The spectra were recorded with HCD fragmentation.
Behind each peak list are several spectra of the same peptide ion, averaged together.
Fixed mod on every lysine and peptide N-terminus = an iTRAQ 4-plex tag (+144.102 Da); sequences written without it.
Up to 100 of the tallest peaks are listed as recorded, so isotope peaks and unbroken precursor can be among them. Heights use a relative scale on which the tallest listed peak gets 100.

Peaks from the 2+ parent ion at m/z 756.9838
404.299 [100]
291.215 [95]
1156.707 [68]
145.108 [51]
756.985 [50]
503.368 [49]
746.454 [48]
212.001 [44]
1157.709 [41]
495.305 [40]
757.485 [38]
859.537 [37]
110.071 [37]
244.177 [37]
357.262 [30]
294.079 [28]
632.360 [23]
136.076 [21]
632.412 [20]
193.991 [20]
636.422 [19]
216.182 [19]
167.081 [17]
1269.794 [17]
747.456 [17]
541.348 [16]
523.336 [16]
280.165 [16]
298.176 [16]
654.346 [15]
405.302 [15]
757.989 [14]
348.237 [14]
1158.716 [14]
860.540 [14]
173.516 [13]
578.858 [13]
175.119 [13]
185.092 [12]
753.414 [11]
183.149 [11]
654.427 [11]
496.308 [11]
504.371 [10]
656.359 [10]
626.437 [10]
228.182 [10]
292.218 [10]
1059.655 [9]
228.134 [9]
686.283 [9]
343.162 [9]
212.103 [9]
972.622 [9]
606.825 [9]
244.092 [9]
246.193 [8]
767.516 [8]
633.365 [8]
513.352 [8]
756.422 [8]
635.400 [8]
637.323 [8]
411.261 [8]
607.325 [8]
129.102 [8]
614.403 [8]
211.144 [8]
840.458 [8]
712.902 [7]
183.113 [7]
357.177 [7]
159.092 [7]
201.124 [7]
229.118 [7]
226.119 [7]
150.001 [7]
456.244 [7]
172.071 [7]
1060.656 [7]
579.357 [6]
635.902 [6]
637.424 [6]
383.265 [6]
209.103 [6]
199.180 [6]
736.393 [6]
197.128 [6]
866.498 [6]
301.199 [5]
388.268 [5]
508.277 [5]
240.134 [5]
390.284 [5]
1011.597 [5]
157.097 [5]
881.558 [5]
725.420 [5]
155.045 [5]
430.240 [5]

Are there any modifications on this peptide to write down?
No, nothing to report.

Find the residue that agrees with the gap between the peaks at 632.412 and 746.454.
Observed 114.042, residue mass 114.043, matched to asparagine (N).

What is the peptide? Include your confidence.
1. VLPSIINEVLK: 99%

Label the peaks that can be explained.
404.299 -> y2, 291.215 -> y1, 1156.707 -> y9, 145.108 -> whole tag, 756.985 -> precursor++, 503.368 -> y3, 746.454 -> y5, 1157.709 -> y9 isotope, 757.485 -> precursor++ isotope, 859.537 -> y6, 244.177 -> b1, 357.262 -> b2, 632.412 -> y4, 636.422 -> b5-H2O, 216.182 -> a1, 167.081 -> PS-H2O internal, 1269.794 -> y10, 747.456 -> y5 isotope, 541.348 -> b4, 523.336 -> b4-H2O, 280.165 -> LPS-H2O internal, 298.176 -> LPS internal, 654.346 -> PSIINE internal, 405.302 -> y2 isotope, 757.989 -> precursor++ 2nd isotope, 1158.716 -> y9 2nd isotope, 860.540 -> y6 isotope, 578.858 -> y9++, 185.092 -> PS internal, 183.149 -> LP-CO internal, 654.427 -> b5, 504.371 -> y3 isotope, 626.437 -> a5, 292.218 -> y1 isotope, 1059.655 -> y8, 228.134 -> IN internal, 343.162 -> NEV internal, 972.622 -> y7, 244.092 -> NE internal, 767.516 -> b6, 513.352 -> a4, 635.400 -> y10++, 411.261 -> LPSI internal, 614.403 -> y4-H2O, 211.144 -> LP internal, 183.113 -> SI-H2O internal, 357.177 -> INE internal, 201.124 -> SI internal, 229.118 -> EV internal, 456.244 -> INEV internal, 1060.656 -> y8 isotope, 579.357 -> y9++ isotope, 635.902 -> y10++ isotope, 637.424 -> b5-H2O isotope, 157.097 -> PS-CO internal, 881.558 -> b7

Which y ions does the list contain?
y1, y2, y3, y4, y5, y6, y7, y8, y9 and y10.

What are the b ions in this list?
b1, b2, b4, b5, b6 and b7.

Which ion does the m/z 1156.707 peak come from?
The ion observed at m/z 1156.707 is y9. It represents the last 9 residues (PSIINEVLK), charge 1+.